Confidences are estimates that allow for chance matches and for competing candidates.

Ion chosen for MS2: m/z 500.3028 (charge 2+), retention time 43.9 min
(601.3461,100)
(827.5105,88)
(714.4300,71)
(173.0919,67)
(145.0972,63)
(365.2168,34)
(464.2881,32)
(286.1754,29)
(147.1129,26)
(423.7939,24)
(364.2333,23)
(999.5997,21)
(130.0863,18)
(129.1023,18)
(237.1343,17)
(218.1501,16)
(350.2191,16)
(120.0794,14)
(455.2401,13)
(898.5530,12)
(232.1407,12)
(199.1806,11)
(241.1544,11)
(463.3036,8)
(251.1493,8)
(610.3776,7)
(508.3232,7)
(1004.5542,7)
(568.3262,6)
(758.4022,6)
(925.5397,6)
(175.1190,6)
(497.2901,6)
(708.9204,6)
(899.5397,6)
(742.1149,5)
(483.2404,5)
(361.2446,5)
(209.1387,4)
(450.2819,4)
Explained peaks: 147.1129 (y1), 218.1501 (y2), 365.2168 (y3), 464.2881 (y4), 601.3461 (y5), 714.4300 (y6), 827.5105 (y7), 898.5530 (y8), 173.0919 (b2), 286.1754 (b3), 129.1023 (y1-H2O), 130.0863 (y1-NH3), 145.0972 (a2), 999.5997 (prec), 209.1387 (int HV-CO), 237.1343 (int HV), 251.1493 (int LH), 350.2191 (int LHV), 364.2333 (int LLH), 455.2401 (int HVFA), 463.3036 (int LLHV), 497.2901 (int LHVF), 120.0794 (Imm-F)
Rank 1: TALLHVFAK - 0.99
Chemical formula: C48H78N12O11; Calculated mass: 998.5913 Da; Mass error: -0.3 ppm; Matched intensity: 84%; Bonds covered: 8 of 8; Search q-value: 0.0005; Precursor neutral mass: 998.591 Da; Residues whose order the peaks leave open: none

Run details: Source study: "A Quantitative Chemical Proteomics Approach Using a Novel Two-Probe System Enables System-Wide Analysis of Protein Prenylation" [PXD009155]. The study's record names Homo sapiens and Mus musculus. The enzyme used for digestion was trypsin. Instrument of acquisition: Q Exactive.